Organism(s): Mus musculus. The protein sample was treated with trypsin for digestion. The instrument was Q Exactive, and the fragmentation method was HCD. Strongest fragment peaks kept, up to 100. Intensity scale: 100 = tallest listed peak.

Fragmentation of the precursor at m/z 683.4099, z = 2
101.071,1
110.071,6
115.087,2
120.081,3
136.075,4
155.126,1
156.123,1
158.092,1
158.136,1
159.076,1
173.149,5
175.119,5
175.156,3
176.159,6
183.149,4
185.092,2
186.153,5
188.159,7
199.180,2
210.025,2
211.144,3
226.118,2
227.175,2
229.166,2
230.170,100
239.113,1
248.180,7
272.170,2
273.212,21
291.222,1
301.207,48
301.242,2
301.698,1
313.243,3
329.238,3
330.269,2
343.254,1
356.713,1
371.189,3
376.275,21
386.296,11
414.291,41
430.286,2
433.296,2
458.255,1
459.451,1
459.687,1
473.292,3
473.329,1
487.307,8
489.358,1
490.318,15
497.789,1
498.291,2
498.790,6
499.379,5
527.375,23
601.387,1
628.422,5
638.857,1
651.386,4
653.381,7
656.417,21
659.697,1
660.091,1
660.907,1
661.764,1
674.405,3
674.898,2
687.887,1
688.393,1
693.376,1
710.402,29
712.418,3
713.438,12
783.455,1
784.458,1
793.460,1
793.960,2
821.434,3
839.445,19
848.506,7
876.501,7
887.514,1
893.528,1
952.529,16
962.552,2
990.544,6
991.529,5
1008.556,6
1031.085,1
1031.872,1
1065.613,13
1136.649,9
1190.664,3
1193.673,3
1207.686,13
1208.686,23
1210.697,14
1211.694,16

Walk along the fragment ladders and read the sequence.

The neutral mass is 1364.805 Da for the 2+ precursor at m/z 683.4099.

We read the y series from the C-terminus, starting from water plus a proton (19.018):
y1 376.275: +357.257 = K(+229.16)
y2 490.318: +114.043 = N
y3 653.381: +163.063 = Y
y4 710.402: +57.021 = G
y5 839.445: +129.043 = E
y6 952.529: +113.084 = L/I
y7 1065.613: +113.084 = L/I
Step from the last y ion to MH+: 300.20 = A with the terminal +229.16

b ladder, read from the N-terminal end, beginning with a proton (1.007):
b1 301.207: +300.200 = A with the terminal +229.16
b2 414.291: +113.084 = L/I
b3 527.375: +113.084 = L/I
b4 656.417: +129.042 = E
b5 713.438: +57.021 = G
b6 876.501: +163.063 = Y
b7 990.544: +114.043 = N
Difference between MH+ less water and the last b ion: 357.26 = K(+229.16)

matched_peptide = [+229.1629]-ALLEGYNK[+229.1629]; calculated_mass = 1364.807 Da. The ladders do not distinguish L from I.

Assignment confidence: confident, 99%
Matched peaks: 136.08 imm(Y); 199.18 int. LL-28; 227.18 int. LL; 230.17 whole tag; 273.21 a(1); 301.21 b(1); 376.28 y(1); 386.30 a(2); 414.29 b(2); 473.29 y(2)-17; 490.32 y(2); 499.38 a(3); 527.38 b(3); 628.42 a(4); 653.38 y(3); 656.42 b(4); 674.41 precursor-18^2; 674.90 precursor-17^2; 693.38 y(4)-17; 710.40 y(4); 713.44 b(5); 821.43 y(5)-18; 839.45 y(5); 848.51 a(6); 876.50 b(6); 952.53 y(6); 962.55 a(7); 990.54 b(7); 1065.61 y(7)